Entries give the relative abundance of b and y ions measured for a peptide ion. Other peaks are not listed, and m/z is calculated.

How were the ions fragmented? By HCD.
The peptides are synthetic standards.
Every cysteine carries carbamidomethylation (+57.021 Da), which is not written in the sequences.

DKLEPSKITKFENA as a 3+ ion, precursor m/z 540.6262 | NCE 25
(204.098,0.143) y2
(244.129,0.283) b2
(333.140,0.024) y3
(357.213,0.117) b3
(399.721,0.042) b7^2+
(411.721,0.104) y7^2+
(456.263,0.199) b8^2+
(475.769,0.083) y8^2+
(486.256,0.400) b4
(506.787,0.056) b9^2+
(519.285,0.029) y9^2+
(567.811,0.714) y10^2+
(570.835,0.036) b10^2+
(583.309,0.033) b5
(608.304,0.077) y5
(632.333,0.302) y11^2+
(644.369,0.074) b11^2+
(670.341,0.113) b6
(688.875,1.000) y12^2+
(708.890,0.252) b12^2+
(709.352,0.484) y6
(765.912,0.112) b13^2+
(798.436,0.152) b7
(822.436,0.235) y7
(1134.615,0.039) y10

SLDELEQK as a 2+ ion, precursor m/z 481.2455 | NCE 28
(147.113,0.030) y1
(201.123,0.245) b2
(259.153,0.002) y4^2+
(275.171,0.086) y2
(316.150,0.061) b3
(381.187,0.006) y6^2+
(404.214,0.051) y3
(437.729,0.028) y7^2+
(445.193,0.021) b4
(517.298,0.103) y4
(558.277,0.007) b5
(646.341,0.129) y5
(687.320,0.002) b6
(761.368,1.000) y6
(874.452,0.022) y7

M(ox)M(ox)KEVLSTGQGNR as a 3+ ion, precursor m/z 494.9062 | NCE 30
(175.119,0.099) y1
(237.625,0.021) y4^2+
(316.659,0.024) y6^2+
(326.146,0.019) b5^2+
(346.183,0.234) y3
(360.175,0.030) y7^2+
(382.688,0.027) b6^2+
(423.173,0.023) b3
(474.242,0.147) y4
(531.263,0.461) y5
(552.216,0.078) b4
(632.311,1.000) y6
(651.284,0.215) b5
(719.343,0.394) y7
(764.368,0.063) b6
(832.427,0.025) y8
(851.400,0.025) b7

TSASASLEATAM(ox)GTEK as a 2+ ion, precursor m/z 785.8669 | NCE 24
(147.113,0.064) y1
(189.087,0.070) b2
(260.124,0.077) b3
(276.155,0.050) y2
(347.156,0.143) b4
(377.203,0.025) y3
(418.193,0.162) b5
(434.225,0.140) y4
(505.225,0.079) b6
(581.260,0.163) y5
(612.792,0.024) y12^2+
(618.309,0.104) b7
(652.297,0.238) y6
(656.308,0.056) y13^2+
(691.827,0.097) y14^2+
(735.343,0.029) y15^2+
(747.352,0.130) b8
(753.345,0.467) y7
(818.389,0.072) b9
(824.382,0.635) y8
(919.437,0.030) b10
(953.424,1.000) y9
(1066.509,0.446) y10
(1137.509,0.066) b12
(1153.541,0.674) y11
(1224.578,0.221) y12
(1311.610,0.183) y13
(1382.647,0.060) y14

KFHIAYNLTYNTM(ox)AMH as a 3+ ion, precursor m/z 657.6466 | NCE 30
(156.077,1.000) y1
(276.171,0.031) b2
(287.117,0.052) y2
(358.154,0.099) y3
(380.711,0.042) b6^2+
(413.230,0.089) b3
(437.732,0.182) b7^2+
(442.175,0.034) y7^2+
(494.274,0.193) b8^2+
(505.190,0.064) y4
(526.314,0.066) b4
(597.351,0.074) b5
(606.237,0.104) y5
(626.330,0.038) b10^2+
(720.280,0.206) y6
(760.414,0.087) b6
(874.457,0.202) b7
(883.344,0.271) y7
(984.391,0.161) y8
(987.541,0.085) b8

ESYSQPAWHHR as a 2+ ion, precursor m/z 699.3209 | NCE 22
(175.119,0.159) y1
(312.178,0.176) y2
(402.207,0.056) y6^2+
(449.237,0.237) y3
(591.284,0.275) y9^2+
(595.236,0.177) b5
(634.800,0.240) y10^2+
(635.316,0.189) y4
(803.406,1.000) y6
(1018.497,0.070) y8
(1086.464,0.072) b9
(1223.523,0.079) b10

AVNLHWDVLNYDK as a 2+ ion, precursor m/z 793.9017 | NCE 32
(147.113,0.360) y1
(171.113,0.292) b2
(262.140,0.498) y2
(285.156,1.000) b3
(398.240,0.176) b4
(418.706,0.011) b7^2+
(425.203,0.375) y3
(468.240,0.014) b8^2+
(524.782,0.006) b9^2+
(535.299,0.404) b5
(539.246,0.354) y4
(581.804,0.014) b10^2+
(595.285,0.503) y9^2+
(651.828,0.090) y10^2+
(652.330,0.252) y5
(708.849,0.219) y11^2+
(721.378,0.175) b6
(751.398,0.208) y6
(758.383,0.057) y12^2+
(836.405,0.289) b7
(866.425,0.309) y7
(935.473,0.306) b8
(1048.557,0.182) b9
(1052.505,0.597) y8
(1162.600,0.154) b10
(1189.564,0.429) y9
(1302.648,0.060) y10
(1325.664,0.041) b11
(1416.691,0.059) y11
(1440.691,0.050) b12

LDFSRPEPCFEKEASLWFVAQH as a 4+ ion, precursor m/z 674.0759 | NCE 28
(156.077,0.910) y1
(227.624,0.063) y4^2+
(229.118,0.344) b2
(284.135,0.147) y2
(301.158,0.156) y5^2+
(355.172,0.767) y3
(394.198,0.136) y6^2+
(454.241,0.795) y4
(494.256,0.037) y8^2+
(601.309,1.000) y5
(619.320,0.244) b5
(625.287,0.054) b10^2+
(636.305,0.025) b16^3+
(658.343,0.060) y11^2+
(698.331,0.059) b17^3+
(744.362,0.023) y18^3+
(747.354,0.030) b18^3+
(773.372,0.034) y19^3+
(787.389,0.292) y6
(796.399,0.033) y13^2+
(818.377,0.117) b13^2+
(822.395,0.221) y20^3+
(845.415,0.393) b7
(853.896,0.138) b14^2+
(860.737,0.103) y21^3+
(897.412,0.174) b15^2+
(900.473,0.035) y7
(924.941,0.067) y15^2+
(953.954,0.285) b16^2+
(987.505,0.047) y8
(1037.988,0.037) y17^2+
(1046.994,0.075) b17^2+
(1058.542,0.035) y9
(1187.584,0.034) y10
(1249.567,0.105) b10
(1378.610,0.145) b11

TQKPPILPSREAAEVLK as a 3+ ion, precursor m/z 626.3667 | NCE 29
(147.113,0.044) y1
(230.114,0.204) b2
(260.197,0.029) y2
(358.208,0.024) b3
(359.265,0.015) y3
(389.745,0.003) b7^2+
(455.261,0.010) b4
(606.851,0.011) y11^2+
(663.393,0.004) y12^2+
(665.398,0.005) b6
(695.396,0.003) b13^2+
(711.919,0.117) y13^2+
(759.917,0.034) b14^2+
(760.446,1.000) y14^2+
(809.452,0.030) b15^2+
(824.493,0.183) y15^2+
(865.994,0.010) b16^2+
(1099.611,0.021) y10
(1212.695,0.008) y11
(1325.779,0.005) y12
(1422.832,0.008) y13

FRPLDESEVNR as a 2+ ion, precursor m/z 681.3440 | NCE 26
(175.119,0.238) y1
(304.177,0.414) b2
(388.230,0.225) y3
(529.759,0.210) y9^2+
(604.305,0.143) y5
(629.341,0.750) b5
(733.348,0.774) y6
(974.458,0.224) b8
(1058.511,1.000) y9
(1073.526,0.133) b9

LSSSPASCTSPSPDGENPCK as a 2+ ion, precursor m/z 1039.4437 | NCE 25
(147.113,0.018) y1
(201.123,0.022) b2
(288.155,0.005) b3
(307.143,0.022) y2
(375.187,0.032) b4
(404.196,0.245) y3
(472.240,0.007) b5
(518.239,0.103) y4
(543.277,0.061) b6
(630.309,0.041) b7
(647.282,0.005) y5
(704.303,0.111) y6
(768.309,0.021) y14^2+
(790.340,0.046) b8
(819.330,0.006) y7
(852.354,1.000) y16^2+
(891.388,0.060) b9
(895.870,0.241) y17^2+
(916.383,0.211) y8
(939.386,0.176) y18^2+
(978.420,0.123) b10
(982.902,0.068) y19^2+
(1003.415,0.040) y9
(1100.468,0.608) y10
(1162.505,0.088) b12
(1187.500,0.272) y11
(1288.547,0.176) y12
(1374.584,0.051) b14
(1431.606,0.008) b15
(1448.578,0.131) y13
(1535.610,0.154) y14
(1560.648,0.041) b16
(1606.647,0.038) y15
(1674.691,0.088) b17
(1703.700,0.123) y16
(1877.764,0.007) y18
(1931.775,0.006) b19

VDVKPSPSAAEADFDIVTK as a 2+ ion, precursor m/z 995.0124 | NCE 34
(147.113,0.283) y1
(215.103,0.734) b2
(248.160,0.882) y2
(314.171,0.249) b3
(347.229,0.456) y3
(460.313,0.339) y4
(476.759,0.101) b10^2+
(539.319,0.161) b5
(541.280,0.073) b11^2+
(575.340,0.120) y5
(626.351,0.110) b6
(634.312,0.127) b13^2+
(682.341,0.365) y13^2+
(722.408,0.292) y6
(723.404,0.068) b7
(725.857,0.081) y14^2+
(765.360,0.181) b15^2+
(774.383,0.200) y15^2+
(837.435,0.162) y7
(838.430,0.327) y16^2+
(881.473,0.104) b9
(887.965,0.128) y17^2+
(908.472,0.310) y8
(952.510,0.133) b10
(1037.515,0.178) y9
(1081.552,0.088) b11
(1108.552,0.232) y10
(1152.589,0.054) b12
(1179.589,0.096) y11
(1266.621,0.149) y12
(1267.616,0.123) b13
(1363.674,0.546) y13
(1450.706,0.131) y14
(1529.712,0.339) b15
(1547.759,1.000) y15
(1642.796,0.070) b16